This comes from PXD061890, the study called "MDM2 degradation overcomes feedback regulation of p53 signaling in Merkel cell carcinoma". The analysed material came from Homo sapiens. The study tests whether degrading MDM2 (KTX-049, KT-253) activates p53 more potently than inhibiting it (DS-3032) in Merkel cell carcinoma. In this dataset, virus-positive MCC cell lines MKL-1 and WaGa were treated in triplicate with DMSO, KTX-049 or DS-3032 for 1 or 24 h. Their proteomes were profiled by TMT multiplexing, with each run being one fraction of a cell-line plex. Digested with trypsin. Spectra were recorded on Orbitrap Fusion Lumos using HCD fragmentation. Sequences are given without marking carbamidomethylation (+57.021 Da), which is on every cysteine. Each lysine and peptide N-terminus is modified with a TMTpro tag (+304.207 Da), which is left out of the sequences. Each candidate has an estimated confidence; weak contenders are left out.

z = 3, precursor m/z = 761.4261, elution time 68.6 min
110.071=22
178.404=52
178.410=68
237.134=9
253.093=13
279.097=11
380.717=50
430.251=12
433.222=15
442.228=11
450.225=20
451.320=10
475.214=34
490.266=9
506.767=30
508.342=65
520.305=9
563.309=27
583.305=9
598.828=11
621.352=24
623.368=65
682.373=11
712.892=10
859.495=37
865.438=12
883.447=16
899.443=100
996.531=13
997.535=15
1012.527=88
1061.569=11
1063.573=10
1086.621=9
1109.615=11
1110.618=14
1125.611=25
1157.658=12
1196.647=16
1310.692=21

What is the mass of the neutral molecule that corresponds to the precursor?
M = (m/z − 1.00728) × 3 = 2281.256 Da.

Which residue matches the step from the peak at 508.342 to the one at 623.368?
Measured gap 115.026 versus residue mass 115.027: a match to aspartate (D).

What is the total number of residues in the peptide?
It contains 15 residues.

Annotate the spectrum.
| m/z | ion |
|---|---|
| 451.320 | y1 |
| 508.342 | y2 |
| 623.368 | y3 |
| 380.717 | y4^2 |
| 859.495 | y5 |
| 430.251 | y5^2 |
| 1086.621 | y7 |
| 1157.658 | y8 |
| 520.305 | b2 |
| 621.352 | b3 |
| 899.443 | b5 |
| 1012.527 | b6 |
| 1125.611 | b7 |
| 1196.647 | b8 |
| 1310.692 | b9 |
| 237.134 | internal-VH |
| 253.093 | internal-HD |
| 279.097 | internal-YD |
| 110.071 | H immonium |

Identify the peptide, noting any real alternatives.
NTTYDLIANIVHDGK
Match confidence: near certain, 99%

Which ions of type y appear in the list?
y1, y2, y3, y4, y5, y7 and y8.

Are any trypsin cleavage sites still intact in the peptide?
None.

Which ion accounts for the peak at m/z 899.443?
That peak, m/z 899.443, is b5: the first 5 residues (NTTYD), charge 1+.